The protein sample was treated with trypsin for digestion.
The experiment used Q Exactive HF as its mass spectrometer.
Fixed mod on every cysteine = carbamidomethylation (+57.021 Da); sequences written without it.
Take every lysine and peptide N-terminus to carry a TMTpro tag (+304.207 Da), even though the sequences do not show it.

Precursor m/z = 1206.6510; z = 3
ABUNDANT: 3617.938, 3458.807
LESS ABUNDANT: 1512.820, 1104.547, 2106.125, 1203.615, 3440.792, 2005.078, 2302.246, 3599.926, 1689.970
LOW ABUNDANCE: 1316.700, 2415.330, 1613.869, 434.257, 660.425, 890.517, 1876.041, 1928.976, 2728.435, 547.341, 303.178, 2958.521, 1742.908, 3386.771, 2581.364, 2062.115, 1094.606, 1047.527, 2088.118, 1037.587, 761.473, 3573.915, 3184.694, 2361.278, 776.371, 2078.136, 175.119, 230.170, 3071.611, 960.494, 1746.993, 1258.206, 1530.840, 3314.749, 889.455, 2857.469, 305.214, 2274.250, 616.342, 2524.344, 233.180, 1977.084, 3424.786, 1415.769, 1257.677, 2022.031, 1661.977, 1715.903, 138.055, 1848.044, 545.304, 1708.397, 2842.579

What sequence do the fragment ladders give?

Precursor (3+) at m/z 1206.6510: neutral mass 3616.931 Da.

y-ion series, C-terminus onward, starting at 19.018 (water plus a proton):
y1 175.119: +156.101 = R
y2 303.178: +128.059 = Q
y4 545.304: +242.126 = a gap that fits E + L/I (order open)
y5 616.342: +71.038 = A
y6 776.371: +160.029 = C(+57.02)
y7 889.455: +113.084 = L/I
y8 960.494: +71.039 = A
y9 1047.527: +87.033 = S
y10 1104.547: +57.020 = G
y11 1203.615: +99.068 = V
y12 1316.700: +113.085 = L/I
y13 1415.769: +99.069 = V
y14 1512.820: +97.051 = P
y15 1613.869: +101.049 = T
y16 1742.908: +129.039 = E
y 1928.976: +186.068 = a gap that fits W, or A + D, or E + G (order open)
y 2361.278: +432.302 = K(+304.21)
y 2524.344: +163.066 = Y
y 2581.364: +57.020 = G
y 2728.435: +147.071 = F
y 2857.469: +129.034 = E
y 2958.521: +101.052 = T
y 3071.611: +113.090 = L/I
y 3184.694: +113.083 = L/I
Difference between MH+ and the last y ion: 433.24 = E with the terminal +304.21

b ladder, starting at 1.007 for a proton, read from the N-terminus:
b1 434.257: +433.250 = E with the terminal +304.21
b2 547.341: +113.084 = L/I
b3 660.425: +113.084 = L/I
b4 761.473: +101.048 = T
b5 890.517: +129.044 = E
b6 1037.587: +147.070 = F
b7 1094.606: +57.019 = G
b8 1257.677: +163.071 = Y
b9 1689.970: +432.293 = K(+304.21)
b10 1746.993: +57.023 = G
b11 1876.041: +129.048 = E
b12 2005.078: +129.037 = E
b13 2106.125: +101.047 = T
b15 2302.246: +196.121 = a gap that fits P + V (order open)
b16 2415.330: +113.084 = L/I
b 2842.579: +427.249 = a stretch of undetermined residues

Together the steps give ELLTEFGYKGEETPVLVGSALCA[gap 242.126]QR, with each open stretch written as its mass. L stands for leucine or isoleucine, which have the same mass.

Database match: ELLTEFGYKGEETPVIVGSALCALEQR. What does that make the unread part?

LE weighs 242.127, for the gap of 242.126.
The whole peptide comes to 3616.931 Da, against 3616.931 measured.

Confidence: secure
Peaks accounted for: {"y1": 175.119, "y2": 303.178, "y4": 545.304, "y5": 616.342, "y6": 776.371, "y7": 889.455, "y8": 960.494, "y9": 1047.527, "y10": 1104.547, "y11": 1203.615, "y12": 1316.700, "y13": 1415.769, "y14": 1512.820, "y15": 1613.869, "y16": 1742.908, "y18": 1928.976, "y19": 2361.278, "y20": 2524.344, "y21": 2581.364, "y22": 2728.435, "y23": 2857.469, "y24": 2958.521, "y25": 3071.611, "y26": 3184.694, "b1": 434.257, "b2": 547.341, "b3": 660.425, "b4": 761.473, "b5": 890.517, "b6": 1037.587, "b7": 1094.606, "b8": 1257.677, "b9": 1689.970, "b10": 1746.993, "b11": 1876.041, "b12": 2005.078, "b13": 2106.125, "b15": 2302.246, "b16": 2415.330, "b21": 2842.579, "b13-18": 2088.118, "a9": 1661.977, "a11": 1848.044, "a12": 1977.084, "a13": 2078.136, "a15": 2274.250, "prec": 3617.938, "tag ion": 305.214}